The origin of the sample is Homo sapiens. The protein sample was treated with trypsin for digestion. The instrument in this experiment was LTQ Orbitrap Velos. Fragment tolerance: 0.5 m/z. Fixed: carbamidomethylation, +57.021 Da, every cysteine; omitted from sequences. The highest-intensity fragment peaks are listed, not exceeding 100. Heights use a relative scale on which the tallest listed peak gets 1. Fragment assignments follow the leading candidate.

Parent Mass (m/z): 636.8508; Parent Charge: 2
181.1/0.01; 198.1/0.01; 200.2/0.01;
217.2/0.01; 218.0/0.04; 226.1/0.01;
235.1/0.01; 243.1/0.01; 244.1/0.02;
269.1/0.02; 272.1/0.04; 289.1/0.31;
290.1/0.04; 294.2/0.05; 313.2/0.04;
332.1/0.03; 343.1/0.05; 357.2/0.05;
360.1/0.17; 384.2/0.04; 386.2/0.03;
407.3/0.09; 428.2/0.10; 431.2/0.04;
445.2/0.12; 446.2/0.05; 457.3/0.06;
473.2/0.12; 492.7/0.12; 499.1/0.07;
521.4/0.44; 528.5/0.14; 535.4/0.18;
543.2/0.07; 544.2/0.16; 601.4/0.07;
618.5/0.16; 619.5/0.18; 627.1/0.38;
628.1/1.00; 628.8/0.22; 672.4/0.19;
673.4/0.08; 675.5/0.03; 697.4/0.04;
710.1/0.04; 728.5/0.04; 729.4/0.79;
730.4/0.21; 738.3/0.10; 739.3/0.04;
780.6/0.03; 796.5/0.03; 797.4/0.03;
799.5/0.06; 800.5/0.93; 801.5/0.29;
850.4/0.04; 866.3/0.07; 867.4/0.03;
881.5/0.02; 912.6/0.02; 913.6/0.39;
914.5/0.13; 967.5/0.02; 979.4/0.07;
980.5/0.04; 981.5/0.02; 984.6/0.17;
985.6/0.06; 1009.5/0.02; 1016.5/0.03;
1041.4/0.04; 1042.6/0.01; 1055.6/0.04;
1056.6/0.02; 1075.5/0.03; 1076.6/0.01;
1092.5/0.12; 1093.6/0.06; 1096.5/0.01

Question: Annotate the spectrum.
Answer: y1 +R(+6) (181.1), y2 +I (294.2), y3 +L (407.3), y4 +Q (535.4), y5 +H (672.4), y6 +G (729.4), y7 +A (800.5), y8 +L (913.6), y8²⁺ (457.3), y9 +A (984.6), y9²⁺ (492.7), y10 +A (1055.6), y10²⁺ (528.5), b2 +CG (218.0), b3 +A (289.1), b4 +A (360.1), b5 +L (473.2), b6 +A (544.2), b7 +G (601.4), b8 +H (738.3), b9 +Q (866.3), b10 +L (979.4), b11 +I (1092.5), b11-NH3 (1075.5), a4 (332.1), a5 (445.2), parent-H2O²⁺ (628.1), parent-NH3²⁺ (628.8), y5 13C (673.4), y6 13C (730.4), b8 13C (739.3), y7 13C (801.5), b9 13C (867.4), y8 13C (914.5), b10 13C (980.5), y9 13C (985.6), y10 13C (1056.6), b11-NH3 13C (1076.6), b11 13C (1093.6)

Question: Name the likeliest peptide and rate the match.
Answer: CGAALAGHQLIR(+6) - 0.99

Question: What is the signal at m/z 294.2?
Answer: The peak at m/z 294.2 is the ion y2, which here means the last 2 residues (IR), charge 1+.